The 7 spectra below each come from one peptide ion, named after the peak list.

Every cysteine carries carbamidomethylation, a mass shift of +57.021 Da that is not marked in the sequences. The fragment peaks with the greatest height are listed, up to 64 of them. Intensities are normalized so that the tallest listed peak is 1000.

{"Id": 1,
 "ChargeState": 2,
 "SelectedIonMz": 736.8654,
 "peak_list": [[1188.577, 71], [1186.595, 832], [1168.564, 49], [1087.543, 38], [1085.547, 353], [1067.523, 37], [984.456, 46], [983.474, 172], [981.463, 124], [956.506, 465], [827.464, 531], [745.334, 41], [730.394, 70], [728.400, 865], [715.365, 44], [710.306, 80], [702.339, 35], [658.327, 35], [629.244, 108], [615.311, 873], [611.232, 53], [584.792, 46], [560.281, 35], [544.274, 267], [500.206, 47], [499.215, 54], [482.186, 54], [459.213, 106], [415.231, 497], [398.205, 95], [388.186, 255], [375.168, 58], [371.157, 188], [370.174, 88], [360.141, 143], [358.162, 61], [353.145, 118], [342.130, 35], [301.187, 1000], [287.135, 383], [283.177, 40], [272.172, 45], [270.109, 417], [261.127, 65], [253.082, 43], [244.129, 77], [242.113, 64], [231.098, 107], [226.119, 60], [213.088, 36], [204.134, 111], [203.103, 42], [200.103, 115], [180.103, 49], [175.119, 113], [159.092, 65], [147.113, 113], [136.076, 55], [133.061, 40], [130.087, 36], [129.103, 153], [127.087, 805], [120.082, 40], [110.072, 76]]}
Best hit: IACRNIPEGNSGGK (confidence 0.85) / other (confidence 0.15)
Chemical formula: C59H101N21O21S; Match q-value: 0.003; Precursor neutral mass: 1471.716 Da; Residues the ladder does not order: I1-N5, P7-G12
Ions assigned: 147.11 y1; 204.13 y2; 745.33 y8; 615.31 b5; 728.40 b6; 129.10 y1-H2O; 130.09 y1-NH3; 244.13 y3-NH3

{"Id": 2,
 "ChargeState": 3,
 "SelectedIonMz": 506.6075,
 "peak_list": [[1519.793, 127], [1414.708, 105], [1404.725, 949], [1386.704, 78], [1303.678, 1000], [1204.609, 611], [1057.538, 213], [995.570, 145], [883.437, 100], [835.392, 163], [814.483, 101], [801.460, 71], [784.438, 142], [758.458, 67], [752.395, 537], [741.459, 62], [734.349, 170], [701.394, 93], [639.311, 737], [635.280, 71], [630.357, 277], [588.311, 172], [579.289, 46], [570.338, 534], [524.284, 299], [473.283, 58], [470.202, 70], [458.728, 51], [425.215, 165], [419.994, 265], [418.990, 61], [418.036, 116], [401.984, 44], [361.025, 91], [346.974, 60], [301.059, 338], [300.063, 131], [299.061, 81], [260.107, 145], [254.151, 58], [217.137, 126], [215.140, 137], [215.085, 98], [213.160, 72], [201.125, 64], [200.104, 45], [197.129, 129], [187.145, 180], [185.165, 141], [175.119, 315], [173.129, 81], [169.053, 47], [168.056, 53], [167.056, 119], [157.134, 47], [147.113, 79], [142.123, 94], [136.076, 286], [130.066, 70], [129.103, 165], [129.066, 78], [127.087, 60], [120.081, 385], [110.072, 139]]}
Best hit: ITVFSERDPANIR (confidence 0.99)
Chemical formula: C66H108N20O21; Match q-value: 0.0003; Species: Enterobacter cloacae; Precursor neutral mass: 1516.801 Da; Residues the ladder does not order: S5-D8, A10-I12
Ions assigned: 175.12 y1; 473.28 y4; 570.34 y5; 1057.54 y9; 1204.61 y10; 1303.68 y11; 1404.73 y12; 215.14 b2; 1386.70 y12-H2O; 197.13 b2-H2O; 187.15 a2; 120.08 imm(F)

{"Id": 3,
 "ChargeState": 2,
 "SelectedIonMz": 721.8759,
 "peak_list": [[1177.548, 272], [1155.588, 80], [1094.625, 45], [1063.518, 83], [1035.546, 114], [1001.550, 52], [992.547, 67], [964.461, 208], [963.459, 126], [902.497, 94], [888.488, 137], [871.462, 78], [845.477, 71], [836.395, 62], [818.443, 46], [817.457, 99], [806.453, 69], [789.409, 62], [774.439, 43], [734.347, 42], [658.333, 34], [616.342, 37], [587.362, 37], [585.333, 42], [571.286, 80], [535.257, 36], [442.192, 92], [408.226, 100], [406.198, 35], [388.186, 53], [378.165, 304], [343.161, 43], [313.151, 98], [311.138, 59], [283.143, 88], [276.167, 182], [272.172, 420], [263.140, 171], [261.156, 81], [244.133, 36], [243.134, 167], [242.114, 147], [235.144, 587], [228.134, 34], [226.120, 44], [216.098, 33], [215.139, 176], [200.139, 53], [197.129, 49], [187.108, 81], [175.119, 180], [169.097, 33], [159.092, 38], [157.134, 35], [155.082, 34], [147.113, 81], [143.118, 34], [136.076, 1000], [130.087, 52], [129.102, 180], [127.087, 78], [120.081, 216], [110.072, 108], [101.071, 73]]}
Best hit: [Acetyl]-AQAEVLNQESLAK (confidence 0.90)
Chemical formula: C61H103N17O23; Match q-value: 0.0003; Precursor neutral mass: 1441.737 Da; Residues the ladder does not order: A1-Q2, N7-A12
Ions assigned: 147.11 y1; 789.41 y7; 902.50 y8; 242.11 b2; 313.15 b3; 442.19 b4; 129.10 y1-H2O; 130.09 y1-NH3; 200.14 y2-H2O; 658.33 y6-NH3; 101.07 imm(Q)

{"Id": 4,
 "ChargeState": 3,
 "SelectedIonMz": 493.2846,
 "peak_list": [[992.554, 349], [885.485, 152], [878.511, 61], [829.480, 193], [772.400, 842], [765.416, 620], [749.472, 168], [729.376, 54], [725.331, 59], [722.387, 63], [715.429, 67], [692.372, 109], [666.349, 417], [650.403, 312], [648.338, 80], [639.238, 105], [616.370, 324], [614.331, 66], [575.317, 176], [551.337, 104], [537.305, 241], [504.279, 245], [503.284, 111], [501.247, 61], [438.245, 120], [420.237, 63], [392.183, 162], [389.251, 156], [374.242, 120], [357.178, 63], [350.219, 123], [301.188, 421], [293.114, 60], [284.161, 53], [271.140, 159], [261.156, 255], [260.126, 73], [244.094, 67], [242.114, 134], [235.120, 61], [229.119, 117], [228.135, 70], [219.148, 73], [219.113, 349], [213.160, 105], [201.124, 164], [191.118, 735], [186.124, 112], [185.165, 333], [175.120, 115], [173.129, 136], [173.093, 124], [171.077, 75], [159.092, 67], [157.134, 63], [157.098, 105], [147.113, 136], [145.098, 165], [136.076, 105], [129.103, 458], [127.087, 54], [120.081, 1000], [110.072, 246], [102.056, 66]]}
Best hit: ISTAINEVVLHPGK (confidence 0.99)
Chemical formula: C66H112N18O20; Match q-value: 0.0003; Precursor neutral mass: 1476.832 Da; Residues the ladder does not order: I1-S2, T3-I5, P12-G13
Ions assigned: 147.11 y1; 301.19 y3; 438.25 y4; 551.34 y5; 650.40 y6; 749.47 y7; 878.51 y8; 992.55 y9; 201.12 b2; 729.38 b7; 129.10 y1-H2O; 186.12 y2-H2O; 420.24 y4-H2O; 284.16 b3-H2O; 173.13 a2; 102.06 imm(E); 110.07 imm(H)

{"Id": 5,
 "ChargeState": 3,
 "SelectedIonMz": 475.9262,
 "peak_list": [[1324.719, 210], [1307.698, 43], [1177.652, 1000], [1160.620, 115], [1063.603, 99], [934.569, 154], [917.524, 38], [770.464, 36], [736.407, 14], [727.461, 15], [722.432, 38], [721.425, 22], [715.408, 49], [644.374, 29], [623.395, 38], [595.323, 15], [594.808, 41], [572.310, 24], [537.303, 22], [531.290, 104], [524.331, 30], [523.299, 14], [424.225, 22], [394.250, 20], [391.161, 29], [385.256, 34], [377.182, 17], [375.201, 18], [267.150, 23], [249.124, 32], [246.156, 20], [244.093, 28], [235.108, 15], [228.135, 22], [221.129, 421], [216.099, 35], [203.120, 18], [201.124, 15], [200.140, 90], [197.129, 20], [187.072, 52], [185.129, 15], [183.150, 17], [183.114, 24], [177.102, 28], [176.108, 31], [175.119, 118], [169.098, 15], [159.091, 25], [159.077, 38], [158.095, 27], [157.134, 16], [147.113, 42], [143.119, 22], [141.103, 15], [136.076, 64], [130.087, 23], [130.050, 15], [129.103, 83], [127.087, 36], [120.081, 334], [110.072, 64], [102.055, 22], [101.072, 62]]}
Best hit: TFNEFFVRPLR (confidence 0.99)
Chemical formula: C68H100N18O16; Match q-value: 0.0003; Precursor neutral mass: 1424.757 Da; Residues the ladder does not order: F6-R8, P9-L10
Ions assigned: 175.12 y1; 385.26 y3; 394.25 y6++; 934.57 y7; 1063.60 y8; 1177.65 y9; 1324.72 y10; 249.12 b2; 158.10 y1-NH3; 524.33 y4-NH3; 623.40 y5-NH3; 770.46 y6-NH3; 523.30 y8-H2O++; 1160.62 y9-NH3; 1307.70 y10-NH3; 221.13 a2; 216.10 int. NE-CO; 244.09 int. NE; 391.16 int. FNE; 102.06 imm(E); 120.08 imm(F)

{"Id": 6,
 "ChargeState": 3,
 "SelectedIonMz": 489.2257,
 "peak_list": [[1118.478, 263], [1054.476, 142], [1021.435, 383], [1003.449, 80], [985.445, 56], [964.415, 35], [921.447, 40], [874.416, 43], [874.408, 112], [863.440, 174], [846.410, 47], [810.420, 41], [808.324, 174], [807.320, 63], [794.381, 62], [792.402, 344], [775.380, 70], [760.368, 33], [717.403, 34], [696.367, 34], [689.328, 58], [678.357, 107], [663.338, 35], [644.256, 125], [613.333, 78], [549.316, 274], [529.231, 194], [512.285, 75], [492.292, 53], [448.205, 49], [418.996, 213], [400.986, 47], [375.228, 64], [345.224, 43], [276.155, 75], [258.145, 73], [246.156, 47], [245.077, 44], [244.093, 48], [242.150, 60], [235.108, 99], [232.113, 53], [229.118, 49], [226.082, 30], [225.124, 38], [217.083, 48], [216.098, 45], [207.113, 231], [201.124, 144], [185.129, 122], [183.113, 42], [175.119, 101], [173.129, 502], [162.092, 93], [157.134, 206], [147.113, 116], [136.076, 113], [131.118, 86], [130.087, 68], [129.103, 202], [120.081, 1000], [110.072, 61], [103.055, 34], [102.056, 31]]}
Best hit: FSIDENM[Oxidation]THVEK (confidence 0.99)
Chemical formula: C62H96N16O23S; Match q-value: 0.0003; Precursor neutral mass: 1464.655 Da; Residues the ladder does not order: F1-S2
Ions assigned: 147.11 y1; 276.16 y2; 375.23 y3; 512.29 y4; 613.33 y5; 760.37 y6; 874.41 y7; 1003.45 y8; 1118.48 y9; 235.11 b2; 129.10 y1-H2O; 130.09 y1-NH3; 258.15 y2-H2O; 696.37 y6-CH4SO; 985.45 y8-H2O; 1054.48 y9-CH4SO; 207.11 a2; 102.06 imm(E); 110.07 imm(H); 120.08 imm(F)

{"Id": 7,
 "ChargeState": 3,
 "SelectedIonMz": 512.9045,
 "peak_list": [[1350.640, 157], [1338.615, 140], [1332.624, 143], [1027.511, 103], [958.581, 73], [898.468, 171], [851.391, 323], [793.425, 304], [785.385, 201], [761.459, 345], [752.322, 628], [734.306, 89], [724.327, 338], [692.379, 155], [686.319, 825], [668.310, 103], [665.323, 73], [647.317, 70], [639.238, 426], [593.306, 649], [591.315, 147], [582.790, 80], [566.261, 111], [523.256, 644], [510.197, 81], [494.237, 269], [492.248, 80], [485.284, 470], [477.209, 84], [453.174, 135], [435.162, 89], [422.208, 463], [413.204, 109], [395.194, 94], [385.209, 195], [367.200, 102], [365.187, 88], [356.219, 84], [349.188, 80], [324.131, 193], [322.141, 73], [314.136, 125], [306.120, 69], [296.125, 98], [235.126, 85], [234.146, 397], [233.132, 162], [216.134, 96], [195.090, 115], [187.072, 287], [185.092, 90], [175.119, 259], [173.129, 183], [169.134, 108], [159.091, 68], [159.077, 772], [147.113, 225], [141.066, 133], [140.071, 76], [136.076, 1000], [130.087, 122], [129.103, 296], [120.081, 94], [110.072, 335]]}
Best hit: DAEGHELVYTGMSK (confidence 0.99)
Chemical formula: C65H101N17O24S; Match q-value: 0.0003; Precursor neutral mass: 1535.692 Da; Residues the ladder does not order: D1-A2, E3-G4
Ions assigned: 147.11 y1; 234.15 y2; 365.19 y3; 422.21 y4; 523.26 y5; 686.32 y6; 785.39 y7; 898.47 y8; 1027.51 y9; 582.79 y10++; 1350.64 y12; 187.07 b2; 510.20 b5; 639.24 b6; 752.32 b7; 851.39 b8; 129.10 y1-H2O; 130.09 y1-NH3; 216.13 y2-H2O; 668.31 y6-H2O; 1332.62 y12-H2O; 734.31 b7-H2O; 159.08 a2; 724.33 a7; 195.09 int. GH; 306.12 int. EGH-H2O; 322.14 int. YTG; 324.13 int. EGH; 453.17 int. EGHE; 110.07 imm(H); 136.08 imm(Y)

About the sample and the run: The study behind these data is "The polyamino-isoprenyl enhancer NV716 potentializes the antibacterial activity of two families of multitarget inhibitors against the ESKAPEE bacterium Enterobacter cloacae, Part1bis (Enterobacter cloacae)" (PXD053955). The origin of the sample is Enterobacter cloacae. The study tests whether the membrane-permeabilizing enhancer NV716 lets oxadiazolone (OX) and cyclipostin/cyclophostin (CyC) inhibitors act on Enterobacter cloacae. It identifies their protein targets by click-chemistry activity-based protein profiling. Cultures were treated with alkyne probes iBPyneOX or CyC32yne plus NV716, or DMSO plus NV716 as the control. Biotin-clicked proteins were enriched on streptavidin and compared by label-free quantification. Proteins were digested with trypsin. The spectra were recorded on Q Exactive Plus. Fragment m/z values are singly charged equivalents where a charge could be assigned, and as recorded otherwise.